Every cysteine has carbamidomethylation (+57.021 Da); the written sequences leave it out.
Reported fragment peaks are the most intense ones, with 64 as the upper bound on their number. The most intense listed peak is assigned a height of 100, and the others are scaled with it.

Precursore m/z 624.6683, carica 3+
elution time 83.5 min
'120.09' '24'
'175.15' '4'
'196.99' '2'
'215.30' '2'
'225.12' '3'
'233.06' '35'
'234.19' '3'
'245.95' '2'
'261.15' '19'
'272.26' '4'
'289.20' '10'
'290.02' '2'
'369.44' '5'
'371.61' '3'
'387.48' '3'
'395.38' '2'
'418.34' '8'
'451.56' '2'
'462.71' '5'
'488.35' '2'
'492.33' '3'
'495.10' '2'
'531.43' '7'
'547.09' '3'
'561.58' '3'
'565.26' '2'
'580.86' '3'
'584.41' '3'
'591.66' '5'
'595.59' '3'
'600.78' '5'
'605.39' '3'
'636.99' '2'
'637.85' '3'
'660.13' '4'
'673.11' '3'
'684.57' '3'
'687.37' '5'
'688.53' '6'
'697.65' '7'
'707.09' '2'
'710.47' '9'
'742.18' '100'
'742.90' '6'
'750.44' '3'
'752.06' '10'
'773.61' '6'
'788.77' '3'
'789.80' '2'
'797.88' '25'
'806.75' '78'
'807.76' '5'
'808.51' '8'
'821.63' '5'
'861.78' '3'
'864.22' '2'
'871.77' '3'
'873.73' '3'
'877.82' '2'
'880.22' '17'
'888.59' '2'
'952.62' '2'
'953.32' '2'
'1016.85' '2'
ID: LFEPLRLDDLELENR (firm)
PTMs: none
Explained intensity: 66%
Cleavages seen: 10 of 14
Observed mass: 1870.983 Da
Peak identities: 175.15 y1; 289.20 y2; 418.34 y3; 531.43 y4; 773.61 y6; 888.59 y7; 636.99 y10^2; 742.18 y12^2; 806.75 y13^2; 880.22 y14^2; 261.15 b2; 272.26 y2-17; 233.06 a2; 797.88 y13-18^2 or y13-17^2; 120.09 imm F

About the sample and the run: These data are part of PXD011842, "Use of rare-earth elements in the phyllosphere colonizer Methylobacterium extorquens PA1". This sample is of Methylorubrum extorquens PA1 origin. Sample conditions: strain: PA1; material: bacterial cells. The protease used was trypsin. Run on Orbitrap Fusion, fragmented with HCD. Fragment m/z values are accurate only to about 0.5.